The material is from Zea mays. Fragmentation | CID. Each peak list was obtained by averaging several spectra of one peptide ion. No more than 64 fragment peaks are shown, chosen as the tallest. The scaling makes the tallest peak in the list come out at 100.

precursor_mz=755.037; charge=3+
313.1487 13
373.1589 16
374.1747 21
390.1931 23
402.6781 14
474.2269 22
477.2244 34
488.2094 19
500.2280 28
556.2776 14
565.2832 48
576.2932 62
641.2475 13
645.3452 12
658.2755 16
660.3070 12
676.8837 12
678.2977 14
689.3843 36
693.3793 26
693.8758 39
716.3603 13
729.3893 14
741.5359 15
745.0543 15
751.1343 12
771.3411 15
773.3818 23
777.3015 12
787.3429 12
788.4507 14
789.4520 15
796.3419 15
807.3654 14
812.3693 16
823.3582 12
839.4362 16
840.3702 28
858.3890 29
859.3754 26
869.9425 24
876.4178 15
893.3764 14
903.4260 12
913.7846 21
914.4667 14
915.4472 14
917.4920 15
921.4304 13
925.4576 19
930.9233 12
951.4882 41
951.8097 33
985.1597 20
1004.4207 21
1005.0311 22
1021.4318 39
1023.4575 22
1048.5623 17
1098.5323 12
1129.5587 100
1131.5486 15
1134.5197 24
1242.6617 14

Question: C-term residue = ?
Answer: K, lysine.

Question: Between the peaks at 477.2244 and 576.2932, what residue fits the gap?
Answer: Gap: 99.0688 | Match: valine (V) | Residue mass: 99.0684

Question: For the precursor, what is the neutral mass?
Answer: Take the m/z, subtract 1.00728, multiply what remains by 3, and you get 2262.089 Da.

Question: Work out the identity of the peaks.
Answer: 390.1931: y4+, 477.2244: y5+, 500.2280: b4+, 556.2776: y11-H2O++, 565.2832: y11++, 576.2932: y6+, 689.3843: y7+, 771.3411: b7+, 788.4507: y8+, 840.3702: b8-H2O+, 858.3890: b8+, 917.4920: y9+, 1004.4207: b9-NH3+, 1021.4318: b9+, 1129.5587: y11+, 1134.5197: b10+, 1242.6617: y12+

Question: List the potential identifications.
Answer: LQEEN(deam)GVSYLPDEVLVSN(deam)GAK
Match confidence: high
Runners-up: none in contention

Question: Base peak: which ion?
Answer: Assignment for m/z 1129.5587: y11+, i.e. the last 11 residues (PDEVLVSNGAK), charge 1+.